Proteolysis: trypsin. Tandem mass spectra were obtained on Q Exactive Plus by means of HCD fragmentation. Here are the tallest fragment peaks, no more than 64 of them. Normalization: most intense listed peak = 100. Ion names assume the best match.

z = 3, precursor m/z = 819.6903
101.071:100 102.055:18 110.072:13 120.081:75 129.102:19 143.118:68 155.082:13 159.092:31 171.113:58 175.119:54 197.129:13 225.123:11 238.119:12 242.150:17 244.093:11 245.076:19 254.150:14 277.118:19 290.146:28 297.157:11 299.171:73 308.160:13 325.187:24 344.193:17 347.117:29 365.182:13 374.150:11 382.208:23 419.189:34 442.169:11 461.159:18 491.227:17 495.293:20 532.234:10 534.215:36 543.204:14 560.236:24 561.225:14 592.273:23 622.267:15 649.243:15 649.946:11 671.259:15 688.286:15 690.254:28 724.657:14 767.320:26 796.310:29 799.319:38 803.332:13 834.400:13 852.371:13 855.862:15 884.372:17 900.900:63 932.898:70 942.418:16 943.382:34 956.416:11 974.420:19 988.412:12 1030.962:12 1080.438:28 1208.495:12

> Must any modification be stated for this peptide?
Yes, it bears phosphorylation on T5 and oxidation on M11.

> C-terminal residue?
R (arginine).

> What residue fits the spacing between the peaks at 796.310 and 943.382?
The gap comes to 147.072. The residue that fits is phenylalanine (F), residue mass 147.068.

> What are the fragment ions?
y1 175.119, y2 290.146, y3 419.189, y4 534.215, y5 649.243, y6 796.310, y7 943.382, y8 1080.438, y9 1208.495, y13^2 799.319, y14^2 855.862, y15^2 884.372, y16^2 932.898, b2 171.113, b3 299.171, y13-64^2 767.320, y15-64^2 852.371, y16-64^2 900.900, y17-98^2 974.420, y18-98^2 1030.962, b5-98 495.293, a2 143.118, internal PG 155.082, internal LQ 242.150, internal DE 245.076, internal PGIG 325.187, internal PGIGG 382.208, immonium Q 101.071, immonium E 102.055, immonium H 110.072, immonium F 120.081

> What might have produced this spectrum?
1) GLQLT[Phospho]PGIGGM[Oxidation]QQHFFDDEDR, 0.99

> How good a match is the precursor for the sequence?
The error is +0.9 ppm, given a calculated m/z of 819.6895.

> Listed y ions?
y1, y2, y3, y4, y5, y6, y7, y8, y9, y13, y14, y15 and y16.